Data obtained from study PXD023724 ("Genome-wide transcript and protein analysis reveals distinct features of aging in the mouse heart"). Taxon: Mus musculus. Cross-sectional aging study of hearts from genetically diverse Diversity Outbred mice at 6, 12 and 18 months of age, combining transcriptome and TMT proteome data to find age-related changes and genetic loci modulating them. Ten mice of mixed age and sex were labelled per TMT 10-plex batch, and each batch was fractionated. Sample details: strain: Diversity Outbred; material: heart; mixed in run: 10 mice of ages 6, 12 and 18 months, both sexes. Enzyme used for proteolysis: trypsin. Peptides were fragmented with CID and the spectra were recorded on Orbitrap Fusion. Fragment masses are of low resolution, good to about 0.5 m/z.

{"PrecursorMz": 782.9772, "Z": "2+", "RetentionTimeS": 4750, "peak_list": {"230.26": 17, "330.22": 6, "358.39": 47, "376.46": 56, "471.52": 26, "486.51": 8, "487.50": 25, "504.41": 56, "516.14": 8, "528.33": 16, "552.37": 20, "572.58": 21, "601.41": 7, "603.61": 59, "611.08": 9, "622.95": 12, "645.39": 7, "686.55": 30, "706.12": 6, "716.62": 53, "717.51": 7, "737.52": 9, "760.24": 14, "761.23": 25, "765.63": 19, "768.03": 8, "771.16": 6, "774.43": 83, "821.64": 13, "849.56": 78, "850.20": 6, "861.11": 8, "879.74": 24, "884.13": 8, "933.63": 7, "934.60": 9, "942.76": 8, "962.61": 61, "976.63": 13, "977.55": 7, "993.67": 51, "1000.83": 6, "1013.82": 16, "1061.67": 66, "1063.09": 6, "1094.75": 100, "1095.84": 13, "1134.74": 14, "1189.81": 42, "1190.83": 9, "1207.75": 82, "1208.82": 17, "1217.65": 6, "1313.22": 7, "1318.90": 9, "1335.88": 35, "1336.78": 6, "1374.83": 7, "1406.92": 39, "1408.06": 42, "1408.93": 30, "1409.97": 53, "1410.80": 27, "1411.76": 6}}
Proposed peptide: [+229.1629]-QITNYIVQK[+229.1629]
Confidence: almost certain
Formula: C66[13C]8H123N15[15N]2O19; Precursor error: +0.5 ppm; Share of listed intensity explained: 67%; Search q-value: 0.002; Taxon: Mus musculus; Order not fixed by the main ion series: none
What each peak is:
376.46  y1
504.41  y2
603.61  y3
716.62  y4
879.74  y5
993.67  y6
1094.75  y7
1207.75  y8
358.39  b1
471.52  b2
572.58  b3
686.55  b4
849.56  b5
962.61  b6
1061.67  b7
1189.81  b8
486.51  y2-H2O
487.50  y2-NH3
976.63  y6-NH3
330.22  a1
821.64  a5
934.60  a6
774.43  p-H2O++
717.51  y4 isotope
977.55  y6-NH3 isotope
1095.84  y7 isotope
1190.83  b8 isotope
1208.82  y8 isotope